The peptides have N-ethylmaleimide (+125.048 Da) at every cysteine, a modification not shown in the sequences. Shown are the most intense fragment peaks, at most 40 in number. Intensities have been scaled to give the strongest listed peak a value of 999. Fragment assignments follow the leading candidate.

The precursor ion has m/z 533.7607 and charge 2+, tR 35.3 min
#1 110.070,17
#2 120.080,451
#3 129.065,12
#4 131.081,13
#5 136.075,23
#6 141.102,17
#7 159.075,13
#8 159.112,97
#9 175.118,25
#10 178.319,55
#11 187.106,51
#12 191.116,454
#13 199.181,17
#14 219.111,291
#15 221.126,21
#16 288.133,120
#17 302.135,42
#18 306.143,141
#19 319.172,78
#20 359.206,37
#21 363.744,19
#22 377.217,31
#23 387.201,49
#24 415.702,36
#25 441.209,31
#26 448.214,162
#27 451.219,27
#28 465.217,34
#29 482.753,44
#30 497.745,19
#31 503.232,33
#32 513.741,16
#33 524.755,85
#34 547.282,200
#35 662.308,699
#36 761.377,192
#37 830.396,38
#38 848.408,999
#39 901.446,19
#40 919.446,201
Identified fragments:
- y8, 848.408
- y6, 662.308
- a2, 191.116
- imm(F), 120.080
- b2, 219.111
- y9, 919.446
- y5, 547.282
- y7, 761.377
- y4, 448.214
- b3, 306.143
- b3-H2O, 288.133
- int SV-CO, 159.112
- parent-H2O++, 524.755
- y3, 319.172
- int SV, 187.106
- b4-H2O, 387.201
- int SVD, 302.135
- y8-H2O, 830.396
- y8-H2O++, 415.702
- y9-H2O++, 451.219
- y1, 175.118
- int AS-CO, 131.081
- int AS, 159.075
Suggested sequence: FASVDVESGR (0.99)
PTMs: none; Theoretical neutral mass: 1065.5091 Da; Backbone bonds with an ion: 8 of 9; Precursor neutral mass: 1065.507 Da; Order taken from the database: S8-G9

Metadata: The study's record names Yarrowia lipolytica and Rhodotorula toruloides. The sample: strain: IFO0880; material: cells; method: label-free data-dependent acquisition, Orbitrap Fusion Lumos. The protease here was trypsin. Tandem mass spectra were obtained by HCD.